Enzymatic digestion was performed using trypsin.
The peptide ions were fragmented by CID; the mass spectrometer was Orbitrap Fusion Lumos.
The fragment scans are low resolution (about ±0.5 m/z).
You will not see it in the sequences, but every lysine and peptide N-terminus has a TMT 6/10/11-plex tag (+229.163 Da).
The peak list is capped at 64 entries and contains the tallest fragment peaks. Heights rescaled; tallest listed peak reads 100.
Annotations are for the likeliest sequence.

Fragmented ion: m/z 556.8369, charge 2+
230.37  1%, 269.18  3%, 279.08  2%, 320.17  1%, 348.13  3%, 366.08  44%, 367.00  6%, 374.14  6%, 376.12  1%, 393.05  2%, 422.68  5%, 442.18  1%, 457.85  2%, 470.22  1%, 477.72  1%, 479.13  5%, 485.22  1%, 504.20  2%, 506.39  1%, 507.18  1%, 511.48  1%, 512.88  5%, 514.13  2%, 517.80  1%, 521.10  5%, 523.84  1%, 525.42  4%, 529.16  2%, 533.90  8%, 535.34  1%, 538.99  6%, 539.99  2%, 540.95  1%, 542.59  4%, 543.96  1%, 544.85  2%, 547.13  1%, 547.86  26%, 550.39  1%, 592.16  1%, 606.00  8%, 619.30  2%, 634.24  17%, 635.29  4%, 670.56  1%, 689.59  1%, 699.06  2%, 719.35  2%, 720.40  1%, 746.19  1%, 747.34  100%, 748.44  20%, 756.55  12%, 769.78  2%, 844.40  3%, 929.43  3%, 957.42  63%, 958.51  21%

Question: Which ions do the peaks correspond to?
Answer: {"269.18": "y2 +LH", "366.08": "y3 +P", "479.13": "y4 +L", "521.10": "b2 +YQ", "634.24": "b3 +I", "747.34": "b4 +L", "844.40": "b5 +P", "957.42": "b6 +L", "348.13": "y3-H2O", "929.43": "a6", "547.86": "p-H2O²⁺", "367.00": "y3 iso1", "635.29": "b3 iso1", "748.44": "b4 iso1", "958.51": "b6 iso1"}

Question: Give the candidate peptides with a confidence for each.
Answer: YQILPLH (0.99)

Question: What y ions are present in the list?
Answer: y2, y3 and y4.

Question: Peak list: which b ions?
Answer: b2, b3, b4, b5 and b6.